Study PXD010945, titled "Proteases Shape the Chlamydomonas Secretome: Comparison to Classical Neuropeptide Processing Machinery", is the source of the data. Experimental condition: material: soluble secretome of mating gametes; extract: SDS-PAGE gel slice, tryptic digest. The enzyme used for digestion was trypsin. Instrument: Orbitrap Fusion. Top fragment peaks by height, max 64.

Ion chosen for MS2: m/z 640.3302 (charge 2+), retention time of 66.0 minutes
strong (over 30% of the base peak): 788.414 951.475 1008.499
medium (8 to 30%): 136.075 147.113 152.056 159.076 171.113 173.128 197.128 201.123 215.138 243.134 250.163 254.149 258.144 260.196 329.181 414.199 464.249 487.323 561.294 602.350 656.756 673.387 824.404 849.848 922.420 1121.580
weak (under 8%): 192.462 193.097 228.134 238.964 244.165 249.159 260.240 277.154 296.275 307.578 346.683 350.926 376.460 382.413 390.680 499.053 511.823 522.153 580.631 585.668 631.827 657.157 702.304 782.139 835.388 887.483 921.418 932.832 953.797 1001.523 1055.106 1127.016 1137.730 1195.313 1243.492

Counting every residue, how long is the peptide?
It has 13 residues.

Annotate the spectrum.
immonium Y 136.075, y1 147.113, b2 159.076, int LG 171.113, int SL-CO 173.128, int SL 201.123, int GAV 228.134, a3 244.165, b3-H2O 254.149, int SLG 258.144, y2 260.196, b4 329.181, y5 487.323, y11 2+ 561.294, y6 602.350, y7 673.387, y8 788.414, y9 951.475, y10 1008.499, y11 1121.580

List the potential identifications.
{"ASLGYDADGAVLK": 0.99}

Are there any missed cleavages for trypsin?
None were missed.